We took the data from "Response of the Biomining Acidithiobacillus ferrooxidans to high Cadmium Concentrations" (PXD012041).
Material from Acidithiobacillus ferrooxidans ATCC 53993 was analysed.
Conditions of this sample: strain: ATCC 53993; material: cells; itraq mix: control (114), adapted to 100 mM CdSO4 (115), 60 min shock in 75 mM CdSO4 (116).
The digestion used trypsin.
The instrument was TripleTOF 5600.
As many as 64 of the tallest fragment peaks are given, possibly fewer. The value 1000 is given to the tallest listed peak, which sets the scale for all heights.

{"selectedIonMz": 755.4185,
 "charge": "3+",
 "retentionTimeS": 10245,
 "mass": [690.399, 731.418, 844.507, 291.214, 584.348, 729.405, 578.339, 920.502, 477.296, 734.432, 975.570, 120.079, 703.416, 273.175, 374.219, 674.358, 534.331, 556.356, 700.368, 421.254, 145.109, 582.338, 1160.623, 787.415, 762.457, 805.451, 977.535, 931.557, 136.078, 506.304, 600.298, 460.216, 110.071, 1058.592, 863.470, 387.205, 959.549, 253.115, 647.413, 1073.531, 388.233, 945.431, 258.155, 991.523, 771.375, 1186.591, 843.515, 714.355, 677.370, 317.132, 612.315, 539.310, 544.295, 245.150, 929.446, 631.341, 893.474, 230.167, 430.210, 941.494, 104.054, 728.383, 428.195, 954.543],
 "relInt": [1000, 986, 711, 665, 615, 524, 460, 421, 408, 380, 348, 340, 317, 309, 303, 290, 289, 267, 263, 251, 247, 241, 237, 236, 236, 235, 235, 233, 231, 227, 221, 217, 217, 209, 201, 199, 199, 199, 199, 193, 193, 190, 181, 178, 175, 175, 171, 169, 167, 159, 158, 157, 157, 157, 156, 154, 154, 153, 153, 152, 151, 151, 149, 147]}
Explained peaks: y1 (291.214) | y2 (477.296) | y3 (578.339) | y5 (734.432) | y7 (920.502) | y8 (991.523) | b2 (374.219) | b4 (584.348) | b5 (731.418) | b6 (844.507) | b9 (1160.623) | y9-NH3++ (544.295) | a4 (556.356) | internal-VTW (387.205) | internal-LMQG (430.210) | M immonium (104.054) | F immonium (120.079) | tag ion (145.109)
Putative IDs: {"(+144.10)-QTPLFLMQGLADAGVTWK(+144.10)": 0.99}
Modified residues: an iTRAQ 4-plex tag on the N-terminus and an iTRAQ 4-plex tag on K18
Theoretical neutral mass: 2263.2278 Da
Error: +2.6 ppm
Backbone bonds with an ion: 11 of 17
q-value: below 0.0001
Measured neutral mass: 2263.234 Da